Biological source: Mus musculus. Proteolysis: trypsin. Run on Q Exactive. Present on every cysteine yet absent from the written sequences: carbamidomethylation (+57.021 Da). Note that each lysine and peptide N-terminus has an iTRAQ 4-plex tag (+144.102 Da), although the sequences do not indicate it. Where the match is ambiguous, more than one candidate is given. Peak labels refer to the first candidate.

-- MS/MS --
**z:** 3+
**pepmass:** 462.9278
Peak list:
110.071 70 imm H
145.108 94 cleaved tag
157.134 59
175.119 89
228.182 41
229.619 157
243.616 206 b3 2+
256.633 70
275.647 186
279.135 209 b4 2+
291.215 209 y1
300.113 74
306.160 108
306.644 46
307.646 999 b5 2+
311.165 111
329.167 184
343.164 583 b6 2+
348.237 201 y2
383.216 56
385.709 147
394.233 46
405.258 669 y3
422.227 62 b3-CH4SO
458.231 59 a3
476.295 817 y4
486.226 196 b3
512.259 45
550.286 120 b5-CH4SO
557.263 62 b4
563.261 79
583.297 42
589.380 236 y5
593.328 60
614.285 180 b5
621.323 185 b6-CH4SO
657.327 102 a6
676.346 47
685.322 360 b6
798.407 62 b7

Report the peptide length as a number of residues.
Length: 12 residues.

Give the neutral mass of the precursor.
It comes to 1385.762 Da, via (m/z − 1.00728) × 3.

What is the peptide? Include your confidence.
M(ox)GHAGAIIAGGK (0.99)

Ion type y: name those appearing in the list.
y1, y2, y3, y4 and y5.